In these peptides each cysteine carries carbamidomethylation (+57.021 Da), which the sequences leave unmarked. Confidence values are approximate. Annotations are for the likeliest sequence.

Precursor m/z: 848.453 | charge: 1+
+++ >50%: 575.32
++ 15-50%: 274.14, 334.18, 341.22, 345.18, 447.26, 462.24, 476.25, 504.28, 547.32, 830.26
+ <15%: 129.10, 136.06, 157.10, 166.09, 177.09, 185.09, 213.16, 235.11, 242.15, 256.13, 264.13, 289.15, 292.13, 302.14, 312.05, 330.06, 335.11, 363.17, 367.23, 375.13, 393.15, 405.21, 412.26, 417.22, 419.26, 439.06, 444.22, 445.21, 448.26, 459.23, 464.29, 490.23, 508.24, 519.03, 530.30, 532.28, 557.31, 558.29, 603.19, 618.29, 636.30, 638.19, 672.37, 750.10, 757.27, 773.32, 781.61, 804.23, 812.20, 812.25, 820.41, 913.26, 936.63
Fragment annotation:
177.09  y2 +SA
274.14  y3 +P
345.18  y4 +A
508.24  y5 +Y
636.30  y6 +Q
213.16  b2 +VL
341.22  b3 +Q
504.28  b4 +Y
575.32  b5 +A
672.37  b6 +P
256.13  y3-H2O
490.23  y5-H2O
618.29  y6-H2O
557.31  b5-H2O
558.29  b5-NH3
547.32  a5
157.10  int PS-CO
185.09  int PS
235.11  int YA
242.15  int LQ
264.13  int QY-CO
292.13  int QY
363.17  int QYA
405.21  int LQY
476.25  int LQYA
Peptide: VLQYAPSA
ID confidence: 99%
Formula: C39H61N9O12
Calculated mass: 847.4440 Da
Intensity explained: 61%
Backbone bonds with an ion: 5 of 7
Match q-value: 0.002
Precursor neutral mass: 847.446 Da
Order not shown by the fragments: V1-L2, S7-A8

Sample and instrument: Source organism: Homo sapiens. Sample conditions: strain: A375; material: melanoma cells; extract: MHC class I immunopeptides (mild acid elution); method: Orbitrap Astral, data dependent acquisition. No protease step here; the peptides were measured undigested. The method of fragmentation was HCD.